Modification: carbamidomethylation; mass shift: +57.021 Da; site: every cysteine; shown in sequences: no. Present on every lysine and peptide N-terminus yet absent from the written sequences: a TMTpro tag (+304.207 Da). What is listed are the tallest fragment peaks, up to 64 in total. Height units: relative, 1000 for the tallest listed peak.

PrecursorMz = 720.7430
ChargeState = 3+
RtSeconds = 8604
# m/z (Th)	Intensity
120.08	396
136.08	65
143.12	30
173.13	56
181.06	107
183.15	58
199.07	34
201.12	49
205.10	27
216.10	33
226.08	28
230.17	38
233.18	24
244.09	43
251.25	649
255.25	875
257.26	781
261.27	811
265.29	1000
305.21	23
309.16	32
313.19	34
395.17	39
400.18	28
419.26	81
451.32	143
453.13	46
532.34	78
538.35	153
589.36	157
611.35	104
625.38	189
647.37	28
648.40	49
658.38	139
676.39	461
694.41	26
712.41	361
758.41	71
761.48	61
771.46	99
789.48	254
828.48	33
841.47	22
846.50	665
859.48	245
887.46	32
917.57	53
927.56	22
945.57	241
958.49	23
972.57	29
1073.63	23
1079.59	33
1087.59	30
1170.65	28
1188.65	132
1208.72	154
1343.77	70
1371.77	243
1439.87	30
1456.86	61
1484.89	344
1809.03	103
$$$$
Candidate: NLGSLGVQDLFSSSK
Confidence: high, 99%
Also possible: none
Modified residues: only the fixed ones | Elemental formula: C83[13C]14H160N20[15N]4O30 | Precursor mass error: -0.5 ppm | Bonds covered: 14 of 14 | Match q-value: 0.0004 | Protein's organism: Cricetulus griseus | Precursor neutral mass: 2159.207 Da
Annotated peaks: 451.32 y1+, 538.35 y2+, 625.38 y3+, 712.41 y4+, 859.48 y5+, 972.57 y6+, 1087.59 y7+, 419.26 b1+, 532.34 b2+, 589.36 b3+, 676.39 b4+, 789.48 b5+, 846.50 b6+, 945.57 b7+, 1073.63 b8+, 1188.65 b9+, 694.41 y4-H2O+, 841.47 y5-H2O+, 658.38 b4-H2O+, 771.46 b5-H2O+, 828.48 b6-H2O+, 927.56 b7-H2O+, 1170.65 b9-H2O+, 648.40 a4+, 761.48 a5+, 917.57 a7+, 201.12 int. SL, 244.09 int. QD, 400.18 int. GVQD, 120.08 immonium F, 305.21 cleaved tag

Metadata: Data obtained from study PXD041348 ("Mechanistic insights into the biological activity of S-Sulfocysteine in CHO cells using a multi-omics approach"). The sample originates from Cricetulus griseus. Experimental condition: run type: fraction series; strain: CHO-K1 GS; material: cells; extract: tryptic peptides, high pH reversed-phase fraction; fraction: fraction 4. Digestion: trypsin. Mass spectrometer: timsTOF Pro.